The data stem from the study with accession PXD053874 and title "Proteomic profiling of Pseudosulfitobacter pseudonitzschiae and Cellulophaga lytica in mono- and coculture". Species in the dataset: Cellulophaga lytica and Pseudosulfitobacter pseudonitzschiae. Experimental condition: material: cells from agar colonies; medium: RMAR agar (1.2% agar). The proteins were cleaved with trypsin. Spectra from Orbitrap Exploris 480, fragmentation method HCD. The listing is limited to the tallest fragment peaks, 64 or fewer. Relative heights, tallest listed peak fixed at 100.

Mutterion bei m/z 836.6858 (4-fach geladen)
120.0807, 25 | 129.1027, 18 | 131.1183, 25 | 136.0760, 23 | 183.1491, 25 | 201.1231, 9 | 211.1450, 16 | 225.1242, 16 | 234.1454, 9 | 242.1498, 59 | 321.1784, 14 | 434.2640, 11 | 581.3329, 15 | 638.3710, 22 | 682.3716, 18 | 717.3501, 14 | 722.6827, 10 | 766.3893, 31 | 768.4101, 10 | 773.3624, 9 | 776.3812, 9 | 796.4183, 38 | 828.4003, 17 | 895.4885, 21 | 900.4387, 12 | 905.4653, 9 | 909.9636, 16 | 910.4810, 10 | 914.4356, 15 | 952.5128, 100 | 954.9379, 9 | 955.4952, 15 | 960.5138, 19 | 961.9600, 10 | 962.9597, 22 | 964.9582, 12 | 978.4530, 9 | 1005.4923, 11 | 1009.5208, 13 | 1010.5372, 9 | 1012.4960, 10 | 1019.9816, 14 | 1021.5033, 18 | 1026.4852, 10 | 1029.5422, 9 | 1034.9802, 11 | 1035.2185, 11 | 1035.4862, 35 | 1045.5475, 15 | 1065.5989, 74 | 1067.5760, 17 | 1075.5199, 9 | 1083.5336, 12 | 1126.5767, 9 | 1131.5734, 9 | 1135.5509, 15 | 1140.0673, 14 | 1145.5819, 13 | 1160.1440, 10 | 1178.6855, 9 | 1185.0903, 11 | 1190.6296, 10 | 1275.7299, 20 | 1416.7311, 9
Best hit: IQEESLYYETLKHTGEFPIIGVNTFLSSK, 0.90
Modifications: none
Molecular formula: C154H235N35O48
Intensity explained: 54%
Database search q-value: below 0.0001
Protein: Fused isobutyryl-CoA mutase (icmF, F0RHS9)
Position in protein: 1038-1066
Observed mass: 3342.714 Da
Fragment assignments: 234.1454 is y2, 321.1784 is y3, 434.2640 is y4, 581.3329 is y5, 682.3716 is y6, 796.4183 is y7, 895.4885 is y8, 952.5128 is y9, 1065.5989 is y10, 1178.6855 is y11, 1275.7299 is y12, 638.3710 is y12^2+, 242.1498 is b2, 1026.4852 is b8, 1034.9802 is b17^2+, 1083.5336 is b18^2+, 722.6827 is b18^3+, 1140.0673 is b19^2+, 129.1027 is y1-H2O, 225.1242 is b2-NH3, 1131.5734 is b19-NH3^2+, 183.1491 is int(PI-CO), 201.1231 is int(SL), 211.1450 is int(PI), 120.0807 is Imm-F, 136.0760 is Imm-Y